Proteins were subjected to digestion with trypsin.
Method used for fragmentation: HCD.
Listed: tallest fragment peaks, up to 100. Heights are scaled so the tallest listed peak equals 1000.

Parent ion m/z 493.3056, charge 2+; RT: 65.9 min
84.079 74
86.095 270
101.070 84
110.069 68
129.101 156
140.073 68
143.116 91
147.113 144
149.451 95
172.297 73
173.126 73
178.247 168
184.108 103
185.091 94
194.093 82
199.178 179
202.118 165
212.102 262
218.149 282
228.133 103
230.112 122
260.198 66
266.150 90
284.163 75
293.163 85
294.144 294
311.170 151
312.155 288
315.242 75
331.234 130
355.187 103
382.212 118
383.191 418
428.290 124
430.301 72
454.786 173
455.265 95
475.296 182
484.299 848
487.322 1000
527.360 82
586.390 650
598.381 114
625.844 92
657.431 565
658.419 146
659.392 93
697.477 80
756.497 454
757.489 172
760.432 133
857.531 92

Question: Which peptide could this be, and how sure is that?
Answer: QTVAVGVIKA 99%

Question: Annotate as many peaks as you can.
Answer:
- 84.08: imm K-NH3
- 86.10: imm L/I
- 101.07: a1
- 202.12: a2
- 212.10: b2-H2O
- 218.15: y2
- 228.13: AVG internal
- 230.11: b2
- 311.17: b3-H2O
- 312.16: b3-NH3
- 331.23: y3
- 383.19: b4-NH3
- 430.30: y4
- 484.30: parent-H2O^2
- 487.32: y5
- 586.39: y6
- 657.43: y7
- 756.50: y8

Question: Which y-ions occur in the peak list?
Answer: y2, y3, y4, y5, y6, y7 and y8.

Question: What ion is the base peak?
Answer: Identity of m/z 487.322: y5 - the last 5 residues (GVIKA), charge 1+.